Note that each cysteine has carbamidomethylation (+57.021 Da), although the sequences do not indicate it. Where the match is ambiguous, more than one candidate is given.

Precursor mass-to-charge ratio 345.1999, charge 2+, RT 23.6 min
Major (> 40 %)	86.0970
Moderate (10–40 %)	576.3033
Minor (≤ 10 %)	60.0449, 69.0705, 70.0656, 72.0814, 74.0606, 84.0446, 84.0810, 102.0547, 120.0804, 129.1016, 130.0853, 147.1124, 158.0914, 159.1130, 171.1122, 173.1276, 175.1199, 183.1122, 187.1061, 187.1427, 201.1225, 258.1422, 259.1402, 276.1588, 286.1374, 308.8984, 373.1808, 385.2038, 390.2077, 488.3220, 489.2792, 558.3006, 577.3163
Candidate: SLGLSGR
Probability correct: 0.25
Lower-ranked matches: LSGLSGR - 0.05
Neutral mass: 688.385 Da
Fragment assignments (top candidate):
86.0970 imm(L/I)
489.2792 y5
173.1276 a2
201.1225 b2
175.1199 y1
258.1422 b3
183.1122 b2-H2O
171.1122 int. LG
60.0449 a1
158.0914 y1-NH3

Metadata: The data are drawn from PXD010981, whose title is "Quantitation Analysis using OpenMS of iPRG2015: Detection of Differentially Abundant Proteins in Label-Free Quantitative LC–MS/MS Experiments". Organism of origin: Saccharomyces cerevisiae. Sample conditions: strain: S288c (ATCC 204508); material: tryptic digest of whole cells with spiked-in protein digests; spike-in mixture: sample 1. Peptides were generated by digestion with trypsin. Spectra from Q Exactive, fragmentation method HCD.